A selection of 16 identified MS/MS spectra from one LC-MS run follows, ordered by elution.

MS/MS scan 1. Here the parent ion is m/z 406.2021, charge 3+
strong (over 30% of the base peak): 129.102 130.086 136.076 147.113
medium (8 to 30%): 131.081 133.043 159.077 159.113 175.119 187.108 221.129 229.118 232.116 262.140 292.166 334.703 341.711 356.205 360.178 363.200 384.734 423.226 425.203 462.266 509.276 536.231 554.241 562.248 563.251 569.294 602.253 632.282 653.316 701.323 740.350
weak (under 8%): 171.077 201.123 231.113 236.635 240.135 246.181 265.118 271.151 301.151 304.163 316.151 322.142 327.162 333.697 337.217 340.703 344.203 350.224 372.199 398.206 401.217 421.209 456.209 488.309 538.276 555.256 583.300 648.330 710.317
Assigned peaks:
  147.113 y1
  246.181 y2
  301.151 b3
  398.206 b4
  129.102 y1-H2O
  130.086 y1-NH3
  133.043 immonium C(cam)
Interpretation: KGDPANC(cam)EVVK (very likely)
Formula: C50H85N15O18S; Precursor error: -6.0 ppm; Bond coverage: 4 of 10; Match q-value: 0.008

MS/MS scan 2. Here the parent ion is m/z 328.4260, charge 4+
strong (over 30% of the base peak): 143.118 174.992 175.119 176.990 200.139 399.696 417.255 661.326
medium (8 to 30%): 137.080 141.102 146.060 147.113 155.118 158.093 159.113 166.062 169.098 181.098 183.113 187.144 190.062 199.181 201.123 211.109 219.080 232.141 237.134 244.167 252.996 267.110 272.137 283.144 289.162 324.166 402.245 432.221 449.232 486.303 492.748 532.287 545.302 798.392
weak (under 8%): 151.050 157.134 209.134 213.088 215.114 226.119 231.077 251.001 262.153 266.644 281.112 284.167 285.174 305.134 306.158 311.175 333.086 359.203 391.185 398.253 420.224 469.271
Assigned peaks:
  175.119 y1
  289.162 y2
  417.255 y3
  209.134 y3^2
  532.287 y4
  266.644 y4^2
  661.326 y5
  798.392 y6
  399.696 y6^2
  449.232 y7^2
  492.748 y8^2
  158.093 y1-NH3
  272.137 y2-NH3
  391.185 y6-NH3^2
  324.166 precursor-NH3^4
Interpretation: VNLSVHEDKNR (near certain)
Formula: C54H91N19O19; Precursor error: +0.8 ppm; Bond coverage: 8 of 10; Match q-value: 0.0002

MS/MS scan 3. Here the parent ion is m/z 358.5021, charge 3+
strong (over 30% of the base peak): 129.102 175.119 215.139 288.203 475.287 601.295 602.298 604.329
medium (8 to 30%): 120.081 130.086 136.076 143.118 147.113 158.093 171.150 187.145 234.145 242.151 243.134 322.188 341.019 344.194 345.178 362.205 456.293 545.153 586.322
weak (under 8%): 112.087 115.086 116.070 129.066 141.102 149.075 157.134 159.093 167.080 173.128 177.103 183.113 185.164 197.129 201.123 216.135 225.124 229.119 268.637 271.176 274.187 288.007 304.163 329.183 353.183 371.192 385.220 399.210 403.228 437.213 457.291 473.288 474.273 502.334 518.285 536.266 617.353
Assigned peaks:
  175.119 y1
  399.210 y3
  536.266 y4
  268.637 y4^2
  129.066 b2
  158.093 y1-NH3
  112.087 immonium R-NH3
  120.081 immonium F
Interpretation: AGFDFHHSR (very likely)
Formula: C48H64N16O13; Precursor error: +0.6 ppm; Bond coverage: 4 of 8; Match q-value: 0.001

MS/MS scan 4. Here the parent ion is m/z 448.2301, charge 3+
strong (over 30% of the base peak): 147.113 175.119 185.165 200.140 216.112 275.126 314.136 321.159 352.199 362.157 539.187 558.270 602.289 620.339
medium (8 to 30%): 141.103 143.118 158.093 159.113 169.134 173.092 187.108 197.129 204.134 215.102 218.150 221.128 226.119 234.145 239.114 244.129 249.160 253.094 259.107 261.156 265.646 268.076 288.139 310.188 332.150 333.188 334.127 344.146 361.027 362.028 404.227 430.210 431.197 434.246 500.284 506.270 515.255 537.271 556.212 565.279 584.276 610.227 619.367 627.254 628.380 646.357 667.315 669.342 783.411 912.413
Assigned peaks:
  147.113 y1
  288.139 y5^2
  239.114 b2
  352.199 b3
  506.270 b5
  669.342 b6
  244.129 y2-H2O
Interpretation: THLPGYVQNADK (very likely)
Formula: C59H91N17O19; Precursor error: +0.6 ppm; Bond coverage: 6 of 11; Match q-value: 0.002

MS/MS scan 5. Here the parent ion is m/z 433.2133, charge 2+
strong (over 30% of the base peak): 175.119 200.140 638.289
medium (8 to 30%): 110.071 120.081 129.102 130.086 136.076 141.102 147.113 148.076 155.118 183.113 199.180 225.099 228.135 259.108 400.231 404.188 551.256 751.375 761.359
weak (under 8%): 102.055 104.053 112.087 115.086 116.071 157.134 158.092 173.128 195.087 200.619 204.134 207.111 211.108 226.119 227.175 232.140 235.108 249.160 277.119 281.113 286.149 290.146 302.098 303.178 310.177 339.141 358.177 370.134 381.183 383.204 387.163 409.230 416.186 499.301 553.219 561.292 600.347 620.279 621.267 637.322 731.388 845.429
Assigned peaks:
  175.119 y1
  290.146 y2
  404.188 y3
  551.256 y4
  638.289 y5
  751.375 y6
  228.135 b2
  158.092 y1-NH3
  387.163 y3-NH3
  620.279 y5-H2O
  621.267 y5-NH3
  211.108 b2-NH3
  200.140 a2
  207.111 internal SF-CO
  235.108 internal SF
  112.087 immonium R-NH3
  120.081 immonium F
Interpretation: NISFNDR (near certain)
Formula: C36H56N12O13; Precursor error: +3.5 ppm; Bond coverage: 6 of 6; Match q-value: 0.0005

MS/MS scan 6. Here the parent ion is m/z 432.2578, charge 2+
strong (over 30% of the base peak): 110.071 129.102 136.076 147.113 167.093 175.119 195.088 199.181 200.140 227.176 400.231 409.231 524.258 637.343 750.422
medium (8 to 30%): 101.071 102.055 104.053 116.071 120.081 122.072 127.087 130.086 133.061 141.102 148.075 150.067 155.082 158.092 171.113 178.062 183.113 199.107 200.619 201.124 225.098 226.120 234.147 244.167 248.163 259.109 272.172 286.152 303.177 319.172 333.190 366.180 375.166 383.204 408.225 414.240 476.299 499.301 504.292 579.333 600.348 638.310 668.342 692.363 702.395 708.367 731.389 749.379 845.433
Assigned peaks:
  175.119 y1
  272.172 y2
  409.231 y3
  524.258 y4
  637.343 y5
  319.172 y5^2
  750.422 y6
  227.176 b2
  158.092 y1-NH3
  199.181 a2
  366.180 internal LDH
  110.071 immonium H
Interpretation: LLLDHPR (near certain)
Formula: C39H66N12O10; Precursor error: -1.7 ppm; Bond coverage: 6 of 6; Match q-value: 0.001

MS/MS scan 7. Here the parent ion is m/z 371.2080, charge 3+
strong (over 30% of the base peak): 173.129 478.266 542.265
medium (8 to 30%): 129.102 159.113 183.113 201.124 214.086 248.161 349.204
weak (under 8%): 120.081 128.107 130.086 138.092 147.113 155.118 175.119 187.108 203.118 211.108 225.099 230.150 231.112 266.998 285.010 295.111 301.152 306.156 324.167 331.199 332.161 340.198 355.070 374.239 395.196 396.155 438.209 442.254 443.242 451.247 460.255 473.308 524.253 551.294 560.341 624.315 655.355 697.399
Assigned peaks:
  147.113 y1
  374.239 y3
  473.308 y4
  560.341 y5
  697.399 y6
  349.204 y6^2
  442.254 y8^2
  129.102 y1-H2O
  130.086 y1-NH3
  340.198 y6-H2O^2
  211.108 b2-H2O
  201.124 a2
Interpretation: EVSVHSVNLK (very likely)
Formula: C48H82N14O16; Precursor error: -1.0 ppm; Bond coverage: 6 of 9; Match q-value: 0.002

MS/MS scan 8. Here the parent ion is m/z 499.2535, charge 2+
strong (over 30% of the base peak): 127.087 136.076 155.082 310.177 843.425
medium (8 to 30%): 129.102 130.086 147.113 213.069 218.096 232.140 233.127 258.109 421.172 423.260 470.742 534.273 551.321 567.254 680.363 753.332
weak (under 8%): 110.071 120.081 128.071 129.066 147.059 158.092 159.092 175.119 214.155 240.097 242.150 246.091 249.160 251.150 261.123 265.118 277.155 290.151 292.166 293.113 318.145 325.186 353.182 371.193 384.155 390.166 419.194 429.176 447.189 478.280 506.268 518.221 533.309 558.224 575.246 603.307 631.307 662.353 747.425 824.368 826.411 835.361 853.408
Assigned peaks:
  147.113 y1
  310.177 y2
  423.260 y3
  551.321 y4
  680.363 y5
  843.425 y6
  470.742 y7^2
  155.082 b2
  318.145 b3
  447.189 b4
  575.246 b5
  129.102 y1-H2O
  130.086 y1-NH3
  292.166 y2-H2O
  533.309 y4-H2O
  662.353 y5-H2O
  429.176 b4-H2O
  558.224 b5-NH3
  127.087 a2
  290.151 a3
  419.194 a4
  214.155 internal QI-CO
  233.127 internal PY-CO
  240.097 internal EQ-H2O
  242.150 internal QI
  249.160 internal IY-CO
  258.109 internal EQ
  261.123 internal PY
  265.118 internal YE-CO
  277.155 internal IY
  293.113 internal YE
  353.182 internal EQI-H2O
  371.193 internal EQI
  390.166 internal PYE
  421.172 internal YEQ
  631.307 internal PYEQI
  136.076 immonium Y
Interpretation: GPYEQIYK (near certain)
Formula: C47H68N10O14; Precursor error: +0.8 ppm; Bond coverage: 7 of 7; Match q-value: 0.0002

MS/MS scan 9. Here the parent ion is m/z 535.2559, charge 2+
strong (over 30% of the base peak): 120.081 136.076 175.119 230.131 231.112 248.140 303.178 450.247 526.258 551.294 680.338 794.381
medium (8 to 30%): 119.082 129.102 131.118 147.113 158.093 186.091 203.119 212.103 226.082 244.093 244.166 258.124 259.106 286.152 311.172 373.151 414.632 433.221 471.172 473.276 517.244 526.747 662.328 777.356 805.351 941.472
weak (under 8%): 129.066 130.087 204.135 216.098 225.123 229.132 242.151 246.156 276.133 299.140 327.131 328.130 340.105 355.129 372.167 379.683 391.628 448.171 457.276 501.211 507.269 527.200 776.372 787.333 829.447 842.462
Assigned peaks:
  175.119 y1
  246.156 y2
  303.178 y3
  450.247 y4
  551.294 y5
  680.338 y6
  794.381 y7
  276.133 b2
  158.093 y1-NH3
  229.132 y2-NH3
  286.152 y3-NH3
  433.221 y4-NH3
  662.328 y6-H2O
  776.372 y7-H2O
  777.356 y7-NH3
  258.124 b2-H2O
  259.106 b2-NH3
  372.167 b3-H2O
  373.151 b3-NH3
  501.211 b4-H2O
  248.140 a2
  526.258 precursor-H2O^2
  526.747 precursor-NH3^2
  129.066 internal GA
  216.098 internal NE-CO
  226.082 internal NE-H2O
  244.093 internal NE
  120.081 immonium F
Interpretation: QFNETFGAR (near certain)
Formula: C47H68N14O15; Precursor error: -1.5 ppm; Bond coverage: 7 of 8; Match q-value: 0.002

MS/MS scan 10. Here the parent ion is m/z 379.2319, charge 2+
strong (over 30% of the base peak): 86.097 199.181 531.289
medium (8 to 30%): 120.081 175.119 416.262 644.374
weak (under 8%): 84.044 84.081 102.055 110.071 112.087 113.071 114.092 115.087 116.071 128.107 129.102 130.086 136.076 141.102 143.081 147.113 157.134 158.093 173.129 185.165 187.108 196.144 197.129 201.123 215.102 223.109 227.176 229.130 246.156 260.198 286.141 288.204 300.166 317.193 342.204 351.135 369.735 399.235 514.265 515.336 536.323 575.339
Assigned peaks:
  175.119 y1
  246.156 y2
  317.193 y3
  416.262 y4
  531.289 y5
  644.374 y6
  227.176 b2
  342.204 b3
  158.093 y1-NH3
  229.130 y2-NH3
  300.166 y3-NH3
  399.235 y4-NH3
  514.265 y5-NH3
  199.181 a2
  115.087 internal AA-CO
  143.081 internal AA
  187.108 internal DV-CO
  215.102 internal DV
  286.141 internal DVA
  86.097 immonium L/I
  112.087 immonium R-NH3
Interpretation: LLDVAAR (near certain)
Formula: C33H60N10O10; Precursor error: -0.2 ppm; Bond coverage: 6 of 6; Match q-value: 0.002

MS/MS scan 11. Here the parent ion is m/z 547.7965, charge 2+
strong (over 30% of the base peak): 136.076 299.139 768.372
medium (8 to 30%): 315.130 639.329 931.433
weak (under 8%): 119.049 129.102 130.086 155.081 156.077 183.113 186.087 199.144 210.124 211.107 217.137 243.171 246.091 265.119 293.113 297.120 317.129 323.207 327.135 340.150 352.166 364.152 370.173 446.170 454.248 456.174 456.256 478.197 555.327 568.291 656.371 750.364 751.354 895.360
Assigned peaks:
  456.256 y4
  555.327 y5
  656.371 y6
  211.107 b2
  340.150 b3
  639.329 b6
  129.102 y1-H2O
  130.086 y1-NH3
  183.113 a2
Interpretation: (pyro)-QVEVTVATHK (very likely)
Formula: C48H79N13O16; Precursor error: +1.5 ppm; Bond coverage: 5 of 9; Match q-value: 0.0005

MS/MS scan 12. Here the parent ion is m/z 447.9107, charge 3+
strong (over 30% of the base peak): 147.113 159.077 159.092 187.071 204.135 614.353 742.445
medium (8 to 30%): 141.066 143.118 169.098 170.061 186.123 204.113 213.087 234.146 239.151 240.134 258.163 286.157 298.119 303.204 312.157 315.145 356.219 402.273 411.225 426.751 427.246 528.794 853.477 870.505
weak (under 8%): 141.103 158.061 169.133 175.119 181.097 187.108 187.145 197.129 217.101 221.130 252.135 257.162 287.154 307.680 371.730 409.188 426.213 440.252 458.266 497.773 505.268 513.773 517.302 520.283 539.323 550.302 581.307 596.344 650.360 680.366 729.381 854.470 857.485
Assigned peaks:
  147.113 y1
  204.135 y2
  303.204 y3
  402.273 y4
  517.302 y5
  614.353 y6
  307.680 y6^2
  742.445 y7
  371.730 y7^2
  870.505 y8
  528.794 y9^2
  187.071 b2
  186.123 y2-H2O
  187.108 y2-NH3
  596.344 y6-H2O
  853.477 y8-NH3
  426.751 y8-H2O^2
  427.246 y8-NH3^2
  520.283 y9-NH3^2
  159.077 a2
  213.087 internal PD
  257.162 internal QK
  258.163 internal VW-CO
  286.157 internal VW
  312.157 internal PDV
  315.145 internal WQ
  411.225 internal PDVV
  440.252 internal KPDV
  159.092 immonium W
Interpretation: DAVWQKPDVVGK (near certain)
Formula: C61H96N16O18; Precursor error: +1.1 ppm; Bond coverage: 10 of 11; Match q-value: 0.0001

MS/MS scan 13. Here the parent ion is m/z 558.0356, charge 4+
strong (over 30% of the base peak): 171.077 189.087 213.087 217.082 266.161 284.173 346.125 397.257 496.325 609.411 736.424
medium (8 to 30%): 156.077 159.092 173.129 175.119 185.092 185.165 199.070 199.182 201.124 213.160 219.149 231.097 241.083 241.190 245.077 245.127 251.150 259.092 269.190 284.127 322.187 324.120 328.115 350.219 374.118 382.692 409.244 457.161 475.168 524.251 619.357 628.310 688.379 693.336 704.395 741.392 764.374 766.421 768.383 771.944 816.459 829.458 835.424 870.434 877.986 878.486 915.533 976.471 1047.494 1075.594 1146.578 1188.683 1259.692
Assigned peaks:
  284.173 y2
  397.257 y3
  496.325 y4
  609.411 y5
  736.424 y12^2
  771.944 y13^2
  829.458 y14^2
  877.986 y15^2
  217.082 b2
  346.125 b3
  475.168 b4
  266.161 y2-H2O
  199.070 b2-H2O
  328.115 b3-H2O
  457.161 b4-H2O
  189.087 a2
  284.127 internal PDA
  350.219 internal VIH
  374.118 internal DEE
  693.336 internal PFRYE
  764.374 internal PFRYEA
  878.486 y15^2+i
Interpretation: TDEEPDAPFRYEAVIVIHK (near certain)
Formula: C101H153N25O32; Precursor error: +0.9 ppm; Bond coverage: 10 of 18; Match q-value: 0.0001

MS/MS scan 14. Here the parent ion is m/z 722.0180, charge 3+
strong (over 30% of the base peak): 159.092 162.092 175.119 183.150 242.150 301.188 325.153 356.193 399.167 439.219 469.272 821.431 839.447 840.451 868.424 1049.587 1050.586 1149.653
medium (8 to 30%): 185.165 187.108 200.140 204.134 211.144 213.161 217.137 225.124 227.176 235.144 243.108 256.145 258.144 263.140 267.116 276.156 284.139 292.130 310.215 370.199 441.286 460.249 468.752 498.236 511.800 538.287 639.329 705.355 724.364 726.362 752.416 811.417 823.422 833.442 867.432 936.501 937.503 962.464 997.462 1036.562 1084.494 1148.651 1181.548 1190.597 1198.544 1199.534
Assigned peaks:
  276.156 y2
  439.219 y3
  538.287 y4
  724.364 y5
  868.424 y7
  997.462 y8
  1084.494 y9
  1198.544 y10
  242.150 b2
  356.193 b3
  469.272 b4
  752.416 b6
  867.432 b7
  258.144 y2-H2O
  225.124 b2-NH3
  441.286 a4
  839.447 a7
  399.167 internal PWD
  498.236 internal PWDV
  159.092 immonium W
  840.451 a7+i
Interpretation: IQNLPWDVNSEGSWVYEK (near certain)
Formula: C99H142N24O31; Precursor error: +2.3 ppm; Bond coverage: 13 of 17; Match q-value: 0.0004

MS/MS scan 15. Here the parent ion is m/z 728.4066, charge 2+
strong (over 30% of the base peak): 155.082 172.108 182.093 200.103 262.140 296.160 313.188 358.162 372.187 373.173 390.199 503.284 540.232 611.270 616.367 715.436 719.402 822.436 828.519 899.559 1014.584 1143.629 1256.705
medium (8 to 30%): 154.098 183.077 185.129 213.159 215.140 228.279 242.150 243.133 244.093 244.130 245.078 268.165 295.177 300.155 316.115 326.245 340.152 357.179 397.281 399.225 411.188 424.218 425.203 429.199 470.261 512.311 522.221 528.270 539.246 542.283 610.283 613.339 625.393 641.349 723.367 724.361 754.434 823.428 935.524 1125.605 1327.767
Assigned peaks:
  262.140 y2
  390.199 y3
  503.284 y4
  616.367 y5
  715.436 y6
  828.519 y7
  899.559 y8
  1014.584 y9
  1143.629 y10
  1256.705 y11
  200.103 b2
  313.188 b3
  244.130 y2-H2O
  372.187 y3-H2O
  373.173 y3-NH3
  182.093 b2-H2O
  183.077 b2-NH3
  295.177 b3-H2O
  296.160 b3-NH3
  424.218 b4-H2O
  425.203 b4-NH3
  539.246 b5-H2O
  540.232 b5-NH3
  610.283 b6-H2O
  611.270 b6-NH3
  723.367 b7-H2O
  822.436 b8-H2O
  823.428 b8-NH3
  935.524 b9-H2O
  172.108 a2
  719.402 precursor-H2O^2
  185.129 internal AL
  213.159 internal IV
  215.140 internal LE-CO
  242.150 internal LQ
  243.133 internal LE
  244.093 internal QD
  245.078 internal ED
  300.155 internal DAI
  316.115 internal EDA
  326.245 internal IVL
  340.152 internal LED-H2O
  357.179 internal LQD
  358.162 internal LED
  397.281 internal AIVL
  399.225 internal DAIV
  429.199 internal ALED
  470.261 internal LLQD
Interpretation: QALEDAIVLLQDK (near certain)
Formula: C64H110N16O22; Precursor error: +0.4 ppm; Bond coverage: 10 of 12; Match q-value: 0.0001

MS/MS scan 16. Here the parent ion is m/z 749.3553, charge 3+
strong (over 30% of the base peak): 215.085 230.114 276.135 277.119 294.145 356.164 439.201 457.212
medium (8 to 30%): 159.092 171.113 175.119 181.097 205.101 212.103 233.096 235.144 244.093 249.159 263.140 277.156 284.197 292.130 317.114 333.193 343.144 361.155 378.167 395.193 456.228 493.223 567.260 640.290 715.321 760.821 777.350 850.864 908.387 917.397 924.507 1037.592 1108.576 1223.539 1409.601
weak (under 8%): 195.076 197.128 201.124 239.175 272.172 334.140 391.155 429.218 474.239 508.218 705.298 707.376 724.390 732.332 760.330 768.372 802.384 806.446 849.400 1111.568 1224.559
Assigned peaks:
  333.193 y2
  493.223 y3
  640.290 y4
  777.350 y5
  908.387 y6
  1223.539 y9
  1409.601 y11
  705.298 y11^2
  850.864 y13^2
  171.113 b2
  284.197 b3
  760.330 y5-NH3
  760.821 y12-NH3^2
  159.092 immonium W
Interpretation: GLLYVYQGEDSLMHFC(cam)WK (near certain)
Formula: C104H148N24O28S2; Precursor error: +4.6 ppm; Bond coverage: 10 of 17; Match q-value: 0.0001

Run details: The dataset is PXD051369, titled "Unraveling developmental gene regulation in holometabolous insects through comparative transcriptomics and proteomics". The sample comes from Bombyx mori. Sample details: material: whole animal; time: egg, freshly laid (white); stage: egg. Digestion protease: trypsin. Mass spectrometer: Orbitrap Exploris 480. Fragmentation method: HCD.